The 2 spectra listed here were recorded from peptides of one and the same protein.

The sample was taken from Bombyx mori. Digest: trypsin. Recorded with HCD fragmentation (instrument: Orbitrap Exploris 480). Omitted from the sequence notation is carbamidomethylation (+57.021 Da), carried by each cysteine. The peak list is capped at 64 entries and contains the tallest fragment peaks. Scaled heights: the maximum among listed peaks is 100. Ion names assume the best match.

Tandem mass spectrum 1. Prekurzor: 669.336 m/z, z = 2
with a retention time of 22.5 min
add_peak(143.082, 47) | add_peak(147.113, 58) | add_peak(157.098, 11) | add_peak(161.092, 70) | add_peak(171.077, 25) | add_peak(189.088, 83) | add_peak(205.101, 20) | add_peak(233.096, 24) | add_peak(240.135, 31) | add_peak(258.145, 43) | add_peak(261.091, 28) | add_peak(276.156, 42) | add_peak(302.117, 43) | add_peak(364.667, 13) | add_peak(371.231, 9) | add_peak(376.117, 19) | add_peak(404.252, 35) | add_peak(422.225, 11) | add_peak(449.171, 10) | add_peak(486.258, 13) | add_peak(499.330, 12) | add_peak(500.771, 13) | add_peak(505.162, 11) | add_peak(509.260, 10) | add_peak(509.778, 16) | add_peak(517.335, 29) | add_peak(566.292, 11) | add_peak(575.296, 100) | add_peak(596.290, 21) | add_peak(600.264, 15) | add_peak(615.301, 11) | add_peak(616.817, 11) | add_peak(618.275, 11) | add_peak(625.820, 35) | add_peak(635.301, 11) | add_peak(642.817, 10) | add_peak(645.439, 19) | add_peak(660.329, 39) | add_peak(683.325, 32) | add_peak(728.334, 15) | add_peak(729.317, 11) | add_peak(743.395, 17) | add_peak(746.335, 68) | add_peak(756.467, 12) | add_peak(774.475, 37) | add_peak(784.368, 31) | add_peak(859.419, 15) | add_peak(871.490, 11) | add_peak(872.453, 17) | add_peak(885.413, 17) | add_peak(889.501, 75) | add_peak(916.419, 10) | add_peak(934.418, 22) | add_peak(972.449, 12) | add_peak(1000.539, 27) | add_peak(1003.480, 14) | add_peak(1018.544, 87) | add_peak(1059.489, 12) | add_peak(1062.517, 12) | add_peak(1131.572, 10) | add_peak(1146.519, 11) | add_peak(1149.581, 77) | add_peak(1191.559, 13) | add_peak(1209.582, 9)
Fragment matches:
| m/z | ion |
|---|---|
| 147.11 | y1 +K |
| 276.16 | y2 +E |
| 404.25 | y3 +K |
| 517.34 | y4 +L |
| 774.48 | y6 +EK |
| 889.50 | y7 +D |
| 1018.54 | y8 +E |
| 509.78 | y8^2 |
| 1149.58 | y9 +M |
| 575.30 | y9^2 |
| 625.82 | y10^2 +T |
| 189.09 | b2 +ST |
| 449.17 | b4 +ME |
| 934.42 | b8 |
| 1062.52 | b9 +K |
| 1191.56 | b10 +E |
| 258.15 | y2-18 |
| 499.33 | y4-18 |
| 756.47 | y6-18 |
| 871.49 | y7-18 |
| 1000.54 | y8-18 |
| 500.77 | y8-18^2 |
| 1131.57 | y9-18 |
| 566.29 | y9-18^2 |
| 616.82 | y10-18^2 |
| 171.08 | b2-18 |
| 302.12 | b3-18 |
| 916.42 | b8-18 |
| 161.09 | a2 |
| 660.33 | precursor-18^2 |
| 205.10 | internal TM-28 |
| 233.10 | internal TM |
| 261.09 | internal ME |
| 371.23 | internal EKL |
| 376.12 | internal MED |
| 486.26 | internal DEKL |
| 505.16 | internal MEDE |
Possible identities: {"STMEDEKLKEK": "99%"}
Likely interfering peptide: KTDDGTQISSSTTSSSSTSK, 3+, precursor 668.98. Ions: y4 422.23, y5 509.26, y6 596.29, b6 618.28, y7 683.33, b7 746.34, y8 784.37, b8 859.42, y9 885.41, y10 972.45, y11 1059.49, y12 1146.52

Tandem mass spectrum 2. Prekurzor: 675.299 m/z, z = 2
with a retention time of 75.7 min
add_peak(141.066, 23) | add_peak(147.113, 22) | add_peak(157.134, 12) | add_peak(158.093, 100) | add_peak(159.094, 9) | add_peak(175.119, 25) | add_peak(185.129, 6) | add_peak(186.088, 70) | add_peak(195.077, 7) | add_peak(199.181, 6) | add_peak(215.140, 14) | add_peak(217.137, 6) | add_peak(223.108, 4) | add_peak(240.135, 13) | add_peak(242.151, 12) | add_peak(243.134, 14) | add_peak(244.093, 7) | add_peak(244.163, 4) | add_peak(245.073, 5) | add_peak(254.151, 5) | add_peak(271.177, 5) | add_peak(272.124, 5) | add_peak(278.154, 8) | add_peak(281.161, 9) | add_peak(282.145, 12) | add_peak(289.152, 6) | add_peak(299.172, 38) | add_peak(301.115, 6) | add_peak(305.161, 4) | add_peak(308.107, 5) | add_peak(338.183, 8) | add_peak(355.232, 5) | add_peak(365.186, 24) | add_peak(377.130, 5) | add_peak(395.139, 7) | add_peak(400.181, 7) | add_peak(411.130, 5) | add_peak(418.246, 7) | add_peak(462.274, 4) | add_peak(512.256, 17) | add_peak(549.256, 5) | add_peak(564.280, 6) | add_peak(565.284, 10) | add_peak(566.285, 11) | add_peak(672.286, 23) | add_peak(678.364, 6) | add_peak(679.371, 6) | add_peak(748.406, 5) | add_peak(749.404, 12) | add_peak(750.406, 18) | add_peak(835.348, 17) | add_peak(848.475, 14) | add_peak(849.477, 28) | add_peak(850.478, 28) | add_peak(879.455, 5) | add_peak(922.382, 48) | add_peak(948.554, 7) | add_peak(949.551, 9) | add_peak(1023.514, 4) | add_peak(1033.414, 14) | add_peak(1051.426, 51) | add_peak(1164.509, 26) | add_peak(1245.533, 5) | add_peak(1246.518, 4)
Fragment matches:
| m/z | ion |
|---|---|
| 147.11 | y1 +K |
| 278.15 | y2 +M |
| 365.19 | y3 +S |
| 512.26 | y4 +F |
| 672.29 | y5 +C |
| 835.35 | y6 +Y |
| 922.38 | y7 +S |
| 1051.43 | y8 +E |
| 1164.51 | y9 +L |
| 186.09 | b2 +NA |
| 299.17 | b3 +L |
| 1033.41 | y8-18 |
| 281.16 | b3-18 |
| 282.15 | b3-17 |
| 158.09 | a2 |
| 271.18 | a3 |
| 157.13 | internal AL-28 |
| 185.13 | internal AL |
| 215.14 | internal LE-28 |
| 243.13 | internal LE |
| 308.11 | internal CF |
| 377.13 | internal CFS-18 |
| 395.14 | internal CFS |
| 159.09 | a2+i |
Possible identities: {"NALESYCFSMK": "99%"}

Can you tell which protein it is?
Heat shock 70 kDa protein cognate 4 (BmHSC70-4, Q8N0P2).

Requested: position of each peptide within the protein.
NALESYCFSMK (540-550), STMEDEKLKEK (551-561).

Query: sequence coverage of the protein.
Residue count: 22 covered of 649 total (3%).